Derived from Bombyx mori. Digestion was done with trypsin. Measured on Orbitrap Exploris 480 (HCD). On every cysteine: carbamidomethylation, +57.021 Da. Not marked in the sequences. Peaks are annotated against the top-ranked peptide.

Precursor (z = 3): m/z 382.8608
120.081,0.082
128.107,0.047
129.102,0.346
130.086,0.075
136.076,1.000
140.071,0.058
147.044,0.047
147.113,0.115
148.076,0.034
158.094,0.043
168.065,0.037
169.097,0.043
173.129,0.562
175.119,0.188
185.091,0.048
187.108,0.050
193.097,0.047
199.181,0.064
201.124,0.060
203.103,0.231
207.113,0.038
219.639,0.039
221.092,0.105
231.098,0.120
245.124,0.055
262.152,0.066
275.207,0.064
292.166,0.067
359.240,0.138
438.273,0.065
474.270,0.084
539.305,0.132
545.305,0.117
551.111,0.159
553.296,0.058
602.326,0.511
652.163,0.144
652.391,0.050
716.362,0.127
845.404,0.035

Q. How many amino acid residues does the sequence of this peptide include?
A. The peptide has 9 residues.

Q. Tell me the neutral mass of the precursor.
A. Subtract 1.00728 from the m/z and multiply the result by 3: 1145.561 Da.

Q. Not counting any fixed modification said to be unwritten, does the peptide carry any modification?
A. No reportable modification.

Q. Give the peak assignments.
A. 147.11 [y1 +K] | 275.21 [y2 +K] | 438.27 [y3 +Y] | 219.64 [y3²⁺] | 553.30 [y4 +D] | 716.36 [y5 +Y] | 845.40 [y6 +E] | 201.12 [b2 +SL] | 129.10 [y1-H2O] | 130.09 [y1-NH3] | 173.13 [a2] | 203.10 [internal-TE-CO] | 231.10 [internal-TE] | 292.17 [internal-YK] | 136.08 [immonium Y]

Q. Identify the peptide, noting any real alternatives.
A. SLTEYDYKK, probability 99%

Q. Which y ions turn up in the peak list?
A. y1, y2, y3, y4, y5 and y6.